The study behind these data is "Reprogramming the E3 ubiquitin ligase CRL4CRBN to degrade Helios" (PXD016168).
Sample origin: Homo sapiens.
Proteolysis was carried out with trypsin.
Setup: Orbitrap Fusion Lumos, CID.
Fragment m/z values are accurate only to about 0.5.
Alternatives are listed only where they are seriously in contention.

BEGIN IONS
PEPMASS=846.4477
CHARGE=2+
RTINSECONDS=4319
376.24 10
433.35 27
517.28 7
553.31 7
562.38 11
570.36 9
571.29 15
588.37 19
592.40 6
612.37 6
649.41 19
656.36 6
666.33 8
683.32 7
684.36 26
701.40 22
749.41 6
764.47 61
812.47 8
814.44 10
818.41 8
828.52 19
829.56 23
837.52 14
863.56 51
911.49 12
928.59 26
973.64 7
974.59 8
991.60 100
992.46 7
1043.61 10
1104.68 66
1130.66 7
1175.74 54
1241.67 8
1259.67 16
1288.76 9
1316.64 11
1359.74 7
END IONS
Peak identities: 376.24 = a4 or y1 | 433.35 = y2 | 517.28 = b5 | 562.38 = y3 | 570.36 = b6-H2O | 571.29 = b6-NH3 | 588.37 = b6 | 649.41 = y4 | 683.32 = b7-H2O | 684.36 = b7-NH3 | 701.40 = b7 | 764.47 = y5 | 812.47 = b8-NH3 | 829.56 = b8 | 837.52 = parent-H2O^2 | 863.56 = y6 | 911.49 = b9-NH3 | 928.59 = b9 | 973.64 = y7-H2O | 974.59 = y7-NH3 | 991.60 = y7 | 992.46 = y7 M+1 | 1043.61 = b10 | 1104.68 = y8 | 1130.66 = b11 | 1175.74 = y9 | 1241.67 = b12-H2O | 1259.67 = b12 | 1288.76 = y10 | 1316.64 = b13 | 1359.74 = y11
Putative peptide: MSNALAIQVDSEGK(tmt) (near certain)
Elemental formula: C68[13C]4H123N18[15N]O25S
Calculated monoisotopic mass: 1690.8763 Da
Mass error: +2.7 ppm
Explained intensity: 90%
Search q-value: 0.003
Source protein: SNW domain-containing protein 1 (SNW1, Q13573)
Location: 82-95
Species: Homo sapiens
Residues whose order the peaks leave open: M1-N3